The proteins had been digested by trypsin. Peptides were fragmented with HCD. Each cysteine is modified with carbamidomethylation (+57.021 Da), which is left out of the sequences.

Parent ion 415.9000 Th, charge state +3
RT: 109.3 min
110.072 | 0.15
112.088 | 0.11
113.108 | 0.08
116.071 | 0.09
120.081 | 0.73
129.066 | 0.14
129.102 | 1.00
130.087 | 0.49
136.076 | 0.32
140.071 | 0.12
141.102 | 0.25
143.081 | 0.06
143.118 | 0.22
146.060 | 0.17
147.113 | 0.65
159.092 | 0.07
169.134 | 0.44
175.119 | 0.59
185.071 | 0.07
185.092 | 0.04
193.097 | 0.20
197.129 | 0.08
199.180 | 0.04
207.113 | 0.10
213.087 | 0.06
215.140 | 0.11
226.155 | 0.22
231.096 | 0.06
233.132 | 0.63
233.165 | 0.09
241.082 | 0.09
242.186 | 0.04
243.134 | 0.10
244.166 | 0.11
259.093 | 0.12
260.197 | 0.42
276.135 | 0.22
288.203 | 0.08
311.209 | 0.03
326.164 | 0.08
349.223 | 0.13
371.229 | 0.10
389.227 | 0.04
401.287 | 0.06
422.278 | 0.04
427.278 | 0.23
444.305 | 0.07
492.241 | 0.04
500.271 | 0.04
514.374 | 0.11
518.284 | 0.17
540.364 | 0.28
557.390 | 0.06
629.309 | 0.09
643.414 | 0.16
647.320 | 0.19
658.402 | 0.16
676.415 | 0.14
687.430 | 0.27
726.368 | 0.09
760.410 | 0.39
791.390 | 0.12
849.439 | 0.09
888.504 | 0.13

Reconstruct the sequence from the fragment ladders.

Precursor at m/z 415.9000 and 3+, hence neutral mass 1244.678 Da.

y ions, from the C-terminus, starting at water plus a proton (19.018):
y1 147.113: +128.095 = K
y2 260.197: +113.084 = L/I
y4 518.284: +258.087 = possibly E + E
y5 647.320: +129.036 = E
y6 760.410: +113.090 = L/I
y7 888.504: +128.094 = K
Between the last y ion and the whole peptide (MH+): 357.18 = an open gap

Putting the steps together: <gap 357.18>KLE<gap 258.087>LK. This is not a full sequence. Each L may be isoleucine.

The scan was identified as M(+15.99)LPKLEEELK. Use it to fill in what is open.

- M(+15.99)LP: calculated 357.172, observed 357.18
- EE: calculated 258.085, observed 258.087
The peptide's calculated mass is 1244.669 Da.

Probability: 90%
Labelled peaks: y1 = 147.113; y2 = 260.197; y4 = 518.284; y5 = 647.320; y6 = 760.410; y7 = 888.504; y1-H2O = 129.102; y1-NH3 = 130.087; y2-H2O = 242.186; y3-H2O = 371.229; y4-H2O = 500.271; y5-H2O = 629.309; b2-CH4SO = 197.129; b4-CH4SO = 422.278; a2 = 233.132; int(PKLEEE) = 726.368